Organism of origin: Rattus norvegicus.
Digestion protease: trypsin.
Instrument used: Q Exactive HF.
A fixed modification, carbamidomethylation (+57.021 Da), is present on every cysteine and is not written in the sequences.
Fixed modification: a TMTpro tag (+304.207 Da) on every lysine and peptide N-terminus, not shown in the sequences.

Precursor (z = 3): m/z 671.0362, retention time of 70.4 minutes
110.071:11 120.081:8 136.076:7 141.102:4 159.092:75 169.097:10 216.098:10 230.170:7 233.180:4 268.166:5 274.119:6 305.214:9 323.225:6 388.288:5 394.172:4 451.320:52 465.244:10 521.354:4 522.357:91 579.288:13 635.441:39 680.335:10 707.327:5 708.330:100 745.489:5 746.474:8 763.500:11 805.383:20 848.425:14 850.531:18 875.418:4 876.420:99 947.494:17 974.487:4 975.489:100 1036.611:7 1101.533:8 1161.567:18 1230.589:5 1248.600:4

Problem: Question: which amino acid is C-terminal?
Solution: K = lysine.

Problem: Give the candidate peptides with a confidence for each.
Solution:
  CNEPAVWSQLAK	99%

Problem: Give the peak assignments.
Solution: 141.102: int(PA-CO) | 159.092: immonium W | 169.097: int(PA) | 216.098: int(SQ) | 268.166: int(PAV) | 274.119: int(WS) | 305.214: tag ion | 451.320: y1 | 465.244: b1 | 522.357: y2 | 579.288: b2 | 635.441: y3 | 680.335: a3 | 708.330: b3 | 745.489: y4-H2O | 746.474: y4-NH3 | 763.500: y4 | 805.383: b4 | 848.425: a5 | 850.531: y5 | 876.420: b5 | 947.494: a6 | 975.489: b6 | 1036.611: y6 | 1161.567: b7 | 1230.589: b8-H2O | 1248.600: b8

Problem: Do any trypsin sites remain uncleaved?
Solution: The peptide contains none.

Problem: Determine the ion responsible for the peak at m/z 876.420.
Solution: It is b5 at m/z 876.420: the first 5 residues (CNEPA), charge 1+.

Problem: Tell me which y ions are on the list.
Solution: y1, y2, y3, y4, y5 and y6.